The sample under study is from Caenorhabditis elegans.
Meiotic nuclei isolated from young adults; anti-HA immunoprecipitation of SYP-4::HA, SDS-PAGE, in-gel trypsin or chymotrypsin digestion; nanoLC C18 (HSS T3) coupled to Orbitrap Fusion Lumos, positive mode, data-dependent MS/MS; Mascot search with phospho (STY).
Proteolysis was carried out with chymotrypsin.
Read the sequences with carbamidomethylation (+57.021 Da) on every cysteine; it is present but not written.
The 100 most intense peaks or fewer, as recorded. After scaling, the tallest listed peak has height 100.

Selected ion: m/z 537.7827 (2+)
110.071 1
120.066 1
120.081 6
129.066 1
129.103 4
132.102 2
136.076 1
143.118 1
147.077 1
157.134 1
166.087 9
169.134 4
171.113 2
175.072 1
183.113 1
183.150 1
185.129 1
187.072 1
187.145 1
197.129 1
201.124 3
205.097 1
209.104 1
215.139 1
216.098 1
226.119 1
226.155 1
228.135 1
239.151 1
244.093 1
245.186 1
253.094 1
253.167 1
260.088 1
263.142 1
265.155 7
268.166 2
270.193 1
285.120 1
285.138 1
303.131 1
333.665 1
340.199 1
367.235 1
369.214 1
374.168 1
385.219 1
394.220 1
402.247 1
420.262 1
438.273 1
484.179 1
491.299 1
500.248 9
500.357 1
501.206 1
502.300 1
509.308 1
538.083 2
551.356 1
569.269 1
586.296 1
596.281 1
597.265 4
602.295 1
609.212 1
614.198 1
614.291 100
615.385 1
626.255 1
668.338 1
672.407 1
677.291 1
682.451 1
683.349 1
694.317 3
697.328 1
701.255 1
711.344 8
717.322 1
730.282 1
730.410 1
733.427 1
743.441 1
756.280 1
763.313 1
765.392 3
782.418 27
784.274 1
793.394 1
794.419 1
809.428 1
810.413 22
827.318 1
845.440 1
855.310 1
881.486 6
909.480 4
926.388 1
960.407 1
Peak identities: immonium F 120.081, y1 166.087, int(PV-CO) 169.134, int(PV) 197.129, b2-NH3 253.167, y2 265.155, b2 270.193, b3 385.219, b4 500.248, int(RDDN) 501.206, a5 586.296, b5-H2O 596.281, b5-NH3 597.265, b5 614.291, a6 683.349, b6-NH3 694.317, b6 711.344, a7 782.418, b7 810.413, a8 881.486, b8 909.480
Plausible peptides:
  IRDDNPVVF (prob. 0.99)
Mods: none; Calculated monoisotopic mass: 1073.5506 Da; Precursor error: +0.3 ppm; Intensity explained: 76%; Protein's organism: Caenorhabditis elegans; Observed mass: 1073.551 Da; Residues whose order the peaks leave open: I1-R2